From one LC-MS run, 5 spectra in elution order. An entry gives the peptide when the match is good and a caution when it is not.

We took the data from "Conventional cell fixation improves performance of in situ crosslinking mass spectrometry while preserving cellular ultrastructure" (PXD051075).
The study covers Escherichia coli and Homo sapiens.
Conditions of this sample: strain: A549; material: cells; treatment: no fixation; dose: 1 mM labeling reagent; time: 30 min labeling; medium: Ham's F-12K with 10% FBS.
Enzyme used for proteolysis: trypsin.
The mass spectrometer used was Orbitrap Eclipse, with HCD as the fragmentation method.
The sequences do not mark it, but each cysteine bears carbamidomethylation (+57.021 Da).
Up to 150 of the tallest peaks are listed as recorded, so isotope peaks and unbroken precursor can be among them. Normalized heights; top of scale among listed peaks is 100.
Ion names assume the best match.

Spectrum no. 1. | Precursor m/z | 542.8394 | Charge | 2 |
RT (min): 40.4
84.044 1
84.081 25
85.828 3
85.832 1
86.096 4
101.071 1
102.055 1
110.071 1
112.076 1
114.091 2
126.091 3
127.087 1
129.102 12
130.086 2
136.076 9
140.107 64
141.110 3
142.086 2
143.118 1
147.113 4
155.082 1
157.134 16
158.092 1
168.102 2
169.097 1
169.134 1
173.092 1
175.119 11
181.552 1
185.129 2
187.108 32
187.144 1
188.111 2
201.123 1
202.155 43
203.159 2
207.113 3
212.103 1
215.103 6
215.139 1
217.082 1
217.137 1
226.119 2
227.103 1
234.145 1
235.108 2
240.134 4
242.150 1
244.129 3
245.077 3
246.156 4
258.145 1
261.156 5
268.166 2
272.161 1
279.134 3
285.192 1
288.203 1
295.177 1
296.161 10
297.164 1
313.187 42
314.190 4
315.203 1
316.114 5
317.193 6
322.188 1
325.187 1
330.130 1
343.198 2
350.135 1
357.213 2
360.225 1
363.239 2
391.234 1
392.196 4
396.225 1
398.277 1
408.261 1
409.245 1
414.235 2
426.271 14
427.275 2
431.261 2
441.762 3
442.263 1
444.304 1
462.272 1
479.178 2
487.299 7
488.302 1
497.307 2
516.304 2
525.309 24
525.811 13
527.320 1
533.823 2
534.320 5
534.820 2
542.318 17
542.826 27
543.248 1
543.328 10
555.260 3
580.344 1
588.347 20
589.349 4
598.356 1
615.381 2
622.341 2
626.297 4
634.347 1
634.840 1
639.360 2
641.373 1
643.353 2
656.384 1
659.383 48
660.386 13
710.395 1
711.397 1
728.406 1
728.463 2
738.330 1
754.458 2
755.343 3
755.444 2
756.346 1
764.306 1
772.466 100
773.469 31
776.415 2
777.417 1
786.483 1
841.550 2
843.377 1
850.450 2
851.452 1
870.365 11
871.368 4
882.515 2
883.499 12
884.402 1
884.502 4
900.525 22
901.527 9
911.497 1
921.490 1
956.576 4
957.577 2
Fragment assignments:
147.113 y1
360.225 y3
431.261 y4
615.381 y5
728.463 y6
841.550 y7
956.576 y8
244.129 b2
357.213 b3
129.102 y1-H2O
130.086 y1-NH3
343.198 y3-NH3
414.235 y4-NH3
598.356 y5-NH3
226.119 b2-H2O
227.103 b2-NH3
84.081 immonium K-NH3
86.096 immonium L/I
957.577 y8 isotope
Sequence: KDLLK(+56.03)ANVK
Posterior probability: 40%
Observed mass: 1083.664 Da

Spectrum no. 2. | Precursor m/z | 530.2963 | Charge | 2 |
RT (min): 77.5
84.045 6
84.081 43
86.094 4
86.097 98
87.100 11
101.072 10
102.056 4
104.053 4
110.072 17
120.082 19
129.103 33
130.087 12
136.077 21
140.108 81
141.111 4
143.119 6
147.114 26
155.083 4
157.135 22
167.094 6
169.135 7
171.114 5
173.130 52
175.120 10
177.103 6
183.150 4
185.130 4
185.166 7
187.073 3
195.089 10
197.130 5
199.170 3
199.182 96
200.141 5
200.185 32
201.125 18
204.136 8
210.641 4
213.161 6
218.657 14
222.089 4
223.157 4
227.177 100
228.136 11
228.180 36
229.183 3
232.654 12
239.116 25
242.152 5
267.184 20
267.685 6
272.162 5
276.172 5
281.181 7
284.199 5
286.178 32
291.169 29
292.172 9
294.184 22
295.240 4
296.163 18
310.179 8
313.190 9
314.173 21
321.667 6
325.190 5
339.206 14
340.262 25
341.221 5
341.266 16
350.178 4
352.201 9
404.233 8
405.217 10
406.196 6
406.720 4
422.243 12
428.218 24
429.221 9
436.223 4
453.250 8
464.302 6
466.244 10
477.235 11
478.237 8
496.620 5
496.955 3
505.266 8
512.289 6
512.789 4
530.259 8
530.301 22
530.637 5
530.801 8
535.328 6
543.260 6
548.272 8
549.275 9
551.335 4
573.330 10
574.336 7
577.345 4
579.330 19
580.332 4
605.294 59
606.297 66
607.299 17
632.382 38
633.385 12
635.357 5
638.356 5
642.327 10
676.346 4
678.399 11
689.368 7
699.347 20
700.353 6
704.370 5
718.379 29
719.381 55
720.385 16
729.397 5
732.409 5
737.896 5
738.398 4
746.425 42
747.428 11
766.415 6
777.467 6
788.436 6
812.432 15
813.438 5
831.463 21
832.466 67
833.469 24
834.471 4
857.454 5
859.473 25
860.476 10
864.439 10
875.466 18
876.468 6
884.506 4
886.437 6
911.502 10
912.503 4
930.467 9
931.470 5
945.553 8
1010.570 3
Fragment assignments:
147.114 y1
294.184 y2
422.243 y3
535.328 y4
632.382 y5
746.425 y6
875.466 y7
314.173 b2
428.218 b3
638.356 b5
766.415 b6
129.103 y1-H2O
130.087 y1-NH3
276.172 y2-H2O
404.233 y3-H2O
405.217 y3-NH3
729.397 y6-NH3
857.454 y7-H2O
296.163 b2-H2O
157.135 a1
286.178 a2
530.301 prec^2
325.190 NPL internal
339.206 PLQ internal
453.250 NPLQ internal
84.045 immonium E-H2O
84.081 immonium K-NH3
86.097 immonium L/I
101.072 immonium Q
102.056 immonium E
120.082 immonium F
87.100 immonium L/I isotope
429.221 b3 isotope
530.801 prec^2 isotope
633.385 y5 isotope
747.428 y6 isotope
876.468 y7 isotope
Sequence: K(+56.03)ENPLQFK
Posterior probability: 85%
Lower-ranked matches: (+56.03)-KENPLQFK (5%)
Localization is not certain.
Mass error: +1.9 ppm
Explained intensity: 30%
Observed mass: 1058.578 Da
Order taken from the database: none

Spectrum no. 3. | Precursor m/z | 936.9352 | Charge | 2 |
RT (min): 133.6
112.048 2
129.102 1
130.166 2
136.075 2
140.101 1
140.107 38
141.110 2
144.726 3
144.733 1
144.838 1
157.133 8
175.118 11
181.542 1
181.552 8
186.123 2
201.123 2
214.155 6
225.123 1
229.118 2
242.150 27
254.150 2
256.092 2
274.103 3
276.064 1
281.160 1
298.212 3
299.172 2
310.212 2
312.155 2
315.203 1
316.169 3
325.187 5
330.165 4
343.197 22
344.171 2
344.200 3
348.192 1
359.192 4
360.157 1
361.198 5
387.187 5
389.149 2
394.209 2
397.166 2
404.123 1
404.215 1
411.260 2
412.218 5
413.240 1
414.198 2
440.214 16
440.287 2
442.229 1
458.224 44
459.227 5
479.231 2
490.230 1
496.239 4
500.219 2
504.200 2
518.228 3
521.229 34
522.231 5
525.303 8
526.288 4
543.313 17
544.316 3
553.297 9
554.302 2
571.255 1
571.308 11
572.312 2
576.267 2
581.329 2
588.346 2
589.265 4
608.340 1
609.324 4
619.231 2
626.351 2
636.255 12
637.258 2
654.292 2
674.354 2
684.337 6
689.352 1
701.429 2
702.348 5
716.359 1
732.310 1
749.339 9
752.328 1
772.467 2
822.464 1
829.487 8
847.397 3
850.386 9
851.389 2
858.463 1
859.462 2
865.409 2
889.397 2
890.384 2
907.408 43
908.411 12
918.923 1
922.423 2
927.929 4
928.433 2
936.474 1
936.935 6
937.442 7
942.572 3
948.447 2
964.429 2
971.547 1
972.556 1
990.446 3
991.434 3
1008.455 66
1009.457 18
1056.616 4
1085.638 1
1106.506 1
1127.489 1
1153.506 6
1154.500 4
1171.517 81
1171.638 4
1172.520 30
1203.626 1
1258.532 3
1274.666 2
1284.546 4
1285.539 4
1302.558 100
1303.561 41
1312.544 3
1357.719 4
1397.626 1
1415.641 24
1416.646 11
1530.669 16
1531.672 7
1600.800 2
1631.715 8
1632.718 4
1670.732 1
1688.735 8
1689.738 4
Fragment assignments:
175.118 y1
361.198 y2
521.229 y3
636.255 y4
749.339 y5
850.386 y6
907.408 y7
1008.455 y8
1171.517 y9
1302.558 y10
1415.641 y11
1530.669 y12
1631.715 y13
1688.735 y14
242.150 b2
343.197 b3
458.224 b4
571.308 b5
702.348 b6
865.409 b7
344.171 y2-NH3
504.200 y3-NH3
619.231 y4-NH3
732.310 y5-NH3
889.397 y7-H2O
890.384 y7-NH3
990.446 y8-H2O
991.434 y8-NH3
1153.506 y9-H2O
1284.546 y10-H2O
1397.626 y11-H2O
1670.732 y14-H2O
225.123 b2-NH3
325.187 b3-H2O
440.214 b4-H2O
553.297 b5-H2O
684.337 b6-H2O
847.397 b7-H2O
948.447 b8-H2O
157.133 a1
214.155 a2
315.203 a3
543.313 a5
674.354 a6
927.929 prec-H2O^2
936.935 prec^2
201.123 DI-CO internal
229.118 DI internal
256.092 GTD-H2O internal
274.103 GTD internal
276.064 DC internal
312.155 TDI-H2O internal
330.165 TDI internal
360.157 DIM internal
387.187 GTDI internal
389.149 LDC internal
136.075 immonium Y
344.200 b3 isotope
459.227 b4 isotope
522.231 y3 isotope
544.316 a5 isotope
554.302 b5-H2O isotope
572.312 b5 isotope
637.258 y4 isotope
851.389 y6 isotope
908.411 y7 isotope
928.433 prec-H2O^2 isotope
937.442 prec^2 isotope
1009.457 y8 isotope
1154.500 y9-H2O isotope
1172.520 y9 isotope
1285.539 y10-H2O isotope
1303.561 y10 isotope
1416.646 y11 isotope
1531.672 y12 isotope
1632.718 y13 isotope
1689.738 y14 isotope
Sequence: K(+56.03)GTDIMYTGTLDCWR
Posterior probability: 85%
Mass error: +0.7 ppm
Explained intensity: 81%
Observed mass: 1871.856 Da
Order taken from the database: none

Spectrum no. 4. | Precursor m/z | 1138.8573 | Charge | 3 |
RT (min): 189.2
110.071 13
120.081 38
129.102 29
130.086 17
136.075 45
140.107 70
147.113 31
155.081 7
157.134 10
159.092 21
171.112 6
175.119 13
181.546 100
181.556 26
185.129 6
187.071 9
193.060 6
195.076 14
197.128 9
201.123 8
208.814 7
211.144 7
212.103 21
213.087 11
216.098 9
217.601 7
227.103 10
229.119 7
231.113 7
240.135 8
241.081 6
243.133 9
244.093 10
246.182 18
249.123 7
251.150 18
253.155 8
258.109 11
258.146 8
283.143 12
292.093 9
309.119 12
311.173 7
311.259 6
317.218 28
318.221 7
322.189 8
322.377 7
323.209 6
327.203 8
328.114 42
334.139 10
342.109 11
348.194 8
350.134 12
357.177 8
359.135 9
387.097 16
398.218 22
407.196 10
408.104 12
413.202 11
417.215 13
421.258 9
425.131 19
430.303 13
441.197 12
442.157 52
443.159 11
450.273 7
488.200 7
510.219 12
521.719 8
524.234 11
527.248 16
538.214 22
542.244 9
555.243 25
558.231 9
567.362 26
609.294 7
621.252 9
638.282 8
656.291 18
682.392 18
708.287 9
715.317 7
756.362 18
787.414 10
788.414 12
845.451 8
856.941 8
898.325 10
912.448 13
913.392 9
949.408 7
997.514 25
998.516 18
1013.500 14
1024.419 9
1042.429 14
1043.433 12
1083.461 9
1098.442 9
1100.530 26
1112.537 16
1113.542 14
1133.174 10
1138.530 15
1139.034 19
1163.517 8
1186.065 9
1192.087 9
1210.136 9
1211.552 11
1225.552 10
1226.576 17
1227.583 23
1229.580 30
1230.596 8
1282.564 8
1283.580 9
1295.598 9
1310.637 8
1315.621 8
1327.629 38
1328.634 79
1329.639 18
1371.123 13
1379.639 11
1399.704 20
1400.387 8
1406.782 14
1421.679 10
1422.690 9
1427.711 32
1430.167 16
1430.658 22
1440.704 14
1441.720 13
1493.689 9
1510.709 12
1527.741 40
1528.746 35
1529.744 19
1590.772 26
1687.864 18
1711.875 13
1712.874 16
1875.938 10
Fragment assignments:
147.113 y1
246.182 y2
317.218 y3
430.303 y4
567.362 y5
682.392 y6
997.514 y8
1112.537 y9
1226.576 y10
1327.629 y11
1440.704 y12
1527.741 y13
1711.875 y14
1186.065 y19^2
212.103 b2
442.157 b4
555.243 b5
656.291 b6
913.392 b8
1042.429 b9
129.102 y1-H2O
130.086 y1-NH3
1510.709 y13-NH3
195.076 b2-NH3
309.119 b3-H2O
425.131 b4-NH3
538.214 b5-NH3
638.282 b6-H2O
1024.419 b9-H2O
527.248 a5
322.189 HLA internal
328.114 PDD internal
334.139 GEF internal
350.134 EYG internal
421.258 HLAV internal
441.197 PDDI internal
488.200 TQEE internal
542.244 PDDIT internal
110.071 immonium H
120.081 immonium F
136.075 immonium Y
159.092 immonium W
318.221 y3 isotope
443.159 b4 isotope
998.516 y8 isotope
1043.433 b9 isotope
1113.542 y9 isotope
1227.583 y10 isotope
1328.634 y11 isotope
1329.639 y11 2nd isotope
1528.746 y13 isotope
1529.744 y13 2nd isotope
1712.874 y14 isotope
Sequence: NPDDITQEEYGEFYK(+56.03)SLTNDWEDHLAVK with an M+2 precursor
Posterior probability: 90%
Explained intensity: 47%
Observed mass: 3413.550 Da (M+2 peak)
Order taken from the database: N1-P2, Q7-E8, Y10-Y14, W21-E22

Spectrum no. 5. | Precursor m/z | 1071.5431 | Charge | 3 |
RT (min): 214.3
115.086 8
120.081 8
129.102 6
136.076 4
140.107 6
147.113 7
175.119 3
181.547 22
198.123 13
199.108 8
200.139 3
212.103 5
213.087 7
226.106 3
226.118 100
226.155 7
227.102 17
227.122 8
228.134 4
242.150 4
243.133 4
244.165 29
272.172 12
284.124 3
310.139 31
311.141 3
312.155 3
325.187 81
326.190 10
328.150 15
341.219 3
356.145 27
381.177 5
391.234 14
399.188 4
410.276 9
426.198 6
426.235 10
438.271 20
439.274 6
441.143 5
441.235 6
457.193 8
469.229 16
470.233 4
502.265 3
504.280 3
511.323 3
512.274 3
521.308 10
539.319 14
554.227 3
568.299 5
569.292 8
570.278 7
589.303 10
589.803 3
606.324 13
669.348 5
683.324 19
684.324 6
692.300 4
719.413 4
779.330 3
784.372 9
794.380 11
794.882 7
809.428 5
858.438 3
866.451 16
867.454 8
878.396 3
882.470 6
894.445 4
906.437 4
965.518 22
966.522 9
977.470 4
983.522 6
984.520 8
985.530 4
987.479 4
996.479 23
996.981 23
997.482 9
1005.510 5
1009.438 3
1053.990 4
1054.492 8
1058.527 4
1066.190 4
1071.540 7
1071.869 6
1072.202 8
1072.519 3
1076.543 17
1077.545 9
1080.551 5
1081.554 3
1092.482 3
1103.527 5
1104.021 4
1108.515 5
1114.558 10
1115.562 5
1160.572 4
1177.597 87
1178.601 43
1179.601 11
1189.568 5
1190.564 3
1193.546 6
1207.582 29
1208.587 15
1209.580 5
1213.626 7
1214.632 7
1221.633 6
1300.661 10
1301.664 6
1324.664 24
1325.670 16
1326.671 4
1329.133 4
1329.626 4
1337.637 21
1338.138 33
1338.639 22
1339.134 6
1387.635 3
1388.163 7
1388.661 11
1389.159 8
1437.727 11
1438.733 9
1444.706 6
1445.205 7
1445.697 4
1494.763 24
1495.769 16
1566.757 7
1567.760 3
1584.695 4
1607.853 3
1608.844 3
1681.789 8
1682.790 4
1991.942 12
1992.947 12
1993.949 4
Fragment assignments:
147.113 y1
244.165 y2
391.234 y3
606.324 y5
719.413 y6
882.470 y7
983.522 y8
1114.558 y9
1213.626 y10
1300.661 y11
1437.727 y12
1566.757 y13
1681.789 y14
1991.942 y17
996.479 y17^2
1053.990 y18^2
1103.527 y19^2
1337.637 y23^2
1388.163 y24^2
1444.706 y25^2
226.118 b2
325.187 b3
438.271 b4
539.319 b5
1221.633 b11
129.102 y1-H2O
226.155 y2-H2O
502.265 y4-NH3
589.303 y5-NH3
987.479 y17-H2O^2
1329.133 y23-NH3^2
521.308 b5-H2O
198.123 a2
410.276 a4
511.323 a5
199.108 TP internal
200.139 QV-CO internal
212.103 PN internal
213.087 DP internal
227.102 PE internal
228.134 QV internal
243.133 EI internal
310.139 TPE-H2O internal
312.155 VDP internal
328.150 TPE internal
341.219 QVI internal
356.145 PEE internal
426.198 VDPN internal
441.235 ITPE internal
457.193 TPEE internal
469.229 PEEI internal
568.299 PEEIV internal
683.324 PEEIVD internal
692.300 PNVDEH internal
120.081 immonium F
136.076 immonium Y
227.122 b2 isotope
311.141 TPE-H2O internal isotope
326.190 b3 isotope
439.274 b4 isotope
470.233 PEEI internal isotope
684.324 PEEIVD internal isotope
996.981 y17^2 isotope
997.482 y17^2 2nd isotope
1054.492 y18^2 isotope
1104.021 y19^2 isotope
1115.562 y9 isotope
1214.632 y10 isotope
1301.664 y11 isotope
1329.626 y23-NH3^2 isotope
1338.138 y23^2 isotope
1338.639 y23^2 2nd isotope
1339.134 y23^2 3rd isotope
1388.661 y24^2 isotope
1389.159 y24^2 2nd isotope
1438.733 y12 isotope
1445.205 y25^2 isotope
1445.697 y25^2 2nd isotope
1567.760 y13 isotope
1682.790 y14 isotope
1992.947 y17 isotope
1993.949 y17 2nd isotope
Sequence: PQVITPEEIVDPNVDEHSVMTYLSQFPK
Posterior probability: 90%
Mass error: +10.2 ppm
Explained intensity: 60%
Observed mass: 3211.607 Da
Order taken from the database: P1-Q2, P6-I9, P12-V14, S24-Q25